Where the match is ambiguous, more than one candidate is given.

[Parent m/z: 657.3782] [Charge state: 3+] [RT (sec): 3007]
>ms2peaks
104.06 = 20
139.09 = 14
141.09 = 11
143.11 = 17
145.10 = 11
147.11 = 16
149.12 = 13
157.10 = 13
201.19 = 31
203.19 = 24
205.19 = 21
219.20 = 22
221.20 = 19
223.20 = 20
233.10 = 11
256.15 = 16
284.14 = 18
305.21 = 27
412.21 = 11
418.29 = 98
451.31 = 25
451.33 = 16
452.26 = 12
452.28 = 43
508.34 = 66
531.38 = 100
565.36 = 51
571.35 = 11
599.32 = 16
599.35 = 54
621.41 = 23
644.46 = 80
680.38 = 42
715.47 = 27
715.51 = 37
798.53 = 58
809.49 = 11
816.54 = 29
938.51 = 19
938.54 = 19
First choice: (+304.21)-FFPLEPWQIGK(+304.21) (prob. 0.99)
Elemental formula: C83[13C]14H144N20[15N]2O21
Monoisotopic mass: 1969.1287 Da
Mass error: -8.1 ppm
Matched intensity: 24%
Taxon: Felis catus
Residues whose order the peaks leave open: P3-L4, P6-Q8
Peak labels:
intact tag 305.21
y(1) 451.31
b(1) 452.28
y(2) 508.34
a(2) 571.35
b(2) 599.35
y(3) 621.41
b(4) 809.49
b(5) 938.54

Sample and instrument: Material from Felis catus was analysed. The sample: time: 7 days post-infection. The sample was digested using trypsin. Analysis was carried out on TripleTOF 5600.